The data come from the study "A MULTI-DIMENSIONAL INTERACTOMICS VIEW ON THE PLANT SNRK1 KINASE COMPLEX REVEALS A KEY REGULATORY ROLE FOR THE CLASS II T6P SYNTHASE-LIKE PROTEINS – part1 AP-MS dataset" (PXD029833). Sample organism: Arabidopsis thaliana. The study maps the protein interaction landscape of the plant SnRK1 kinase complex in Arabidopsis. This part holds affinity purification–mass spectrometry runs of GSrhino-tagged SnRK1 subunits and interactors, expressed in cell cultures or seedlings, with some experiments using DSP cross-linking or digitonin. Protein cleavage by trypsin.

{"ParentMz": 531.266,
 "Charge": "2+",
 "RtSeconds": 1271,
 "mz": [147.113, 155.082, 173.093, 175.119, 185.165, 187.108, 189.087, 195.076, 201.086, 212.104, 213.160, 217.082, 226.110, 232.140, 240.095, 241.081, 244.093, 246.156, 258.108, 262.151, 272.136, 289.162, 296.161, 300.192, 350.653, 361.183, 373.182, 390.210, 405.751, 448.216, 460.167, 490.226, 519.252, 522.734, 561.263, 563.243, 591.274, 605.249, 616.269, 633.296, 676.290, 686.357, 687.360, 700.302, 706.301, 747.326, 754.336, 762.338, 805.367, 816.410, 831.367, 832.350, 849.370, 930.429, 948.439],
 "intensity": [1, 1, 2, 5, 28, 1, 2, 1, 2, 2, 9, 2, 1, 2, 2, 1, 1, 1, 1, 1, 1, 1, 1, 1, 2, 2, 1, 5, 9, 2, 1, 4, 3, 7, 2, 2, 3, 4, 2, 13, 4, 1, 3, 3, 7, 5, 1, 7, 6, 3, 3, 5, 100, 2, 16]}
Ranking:
- IVSENETNR	99%
PTMs: none
Intensity explained: 70%
Measured neutral mass: 1060.517 Da
Peaks accounted for: 175.119 -> y1, 185.165 -> a2, 187.108 -> internal VS, 189.087 -> internal SE-CO, 213.160 -> b2, 217.082 -> internal SE, 244.093 -> internal EN, 272.136 -> y2-NH3, 289.162 -> y2, 300.192 -> b3, 373.182 -> y3-NH3, 390.210 -> y3, 460.167 -> internal SENE, 519.252 -> y4, 616.269 -> y5-NH3, 633.296 -> y5, 762.338 -> y6, 831.367 -> y7-H2O, 832.350 -> y7-NH3, 849.370 -> y7, 930.429 -> y8-H2O, 948.439 -> y8